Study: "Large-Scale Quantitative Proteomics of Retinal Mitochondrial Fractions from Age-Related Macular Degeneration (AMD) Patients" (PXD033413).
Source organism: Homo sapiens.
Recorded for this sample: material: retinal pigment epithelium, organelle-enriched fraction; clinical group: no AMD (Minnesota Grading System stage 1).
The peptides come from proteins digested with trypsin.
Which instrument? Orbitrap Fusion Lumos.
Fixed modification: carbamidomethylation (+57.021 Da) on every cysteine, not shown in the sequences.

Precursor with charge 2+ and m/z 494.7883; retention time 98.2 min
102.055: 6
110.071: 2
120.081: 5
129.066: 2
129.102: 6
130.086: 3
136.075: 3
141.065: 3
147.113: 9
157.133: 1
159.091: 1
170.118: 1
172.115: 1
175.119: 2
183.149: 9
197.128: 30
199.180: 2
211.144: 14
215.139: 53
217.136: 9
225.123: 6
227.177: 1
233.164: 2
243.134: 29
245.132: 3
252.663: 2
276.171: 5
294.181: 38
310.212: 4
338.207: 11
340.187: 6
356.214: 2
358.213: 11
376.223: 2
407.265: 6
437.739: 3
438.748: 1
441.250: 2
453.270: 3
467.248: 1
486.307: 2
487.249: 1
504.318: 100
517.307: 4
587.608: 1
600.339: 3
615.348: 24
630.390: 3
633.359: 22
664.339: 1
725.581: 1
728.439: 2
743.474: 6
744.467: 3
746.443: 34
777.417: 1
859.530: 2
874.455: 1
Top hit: ELLEPLFK - 0.99
Modified residues: none
Chemical formula: C48H77N9O13
Explained intensity: 81%
Bond coverage: 7 of 7
Organism: Homo sapiens
Neutral mass: 987.562 Da
Peak labels: a1 (102.055) | immonium F (120.081) | y1-18 (129.102) | y1-17 (130.086) | y1 (147.113) | internal PL-28 (183.149) | internal LL-28 (199.180) | internal PL (211.144) | a2 (215.139) | b2-18 (225.123) | internal LL (227.177) | b2 (243.134) | y4^2 (252.663) | y2-18 (276.171) | y2 (294.181) | b3-18 (338.207) | internal LEP (340.187) | b3 (356.214) | internal PLF (358.213) | y3 (407.265) | internal LLEP (453.270) | b4-18 (467.248) | y4-18 (486.307) | y4 (504.318) | y5-18 (615.348) | y5 (633.359) | y6-18 (728.439) | y6 (746.443) | y7 (859.530)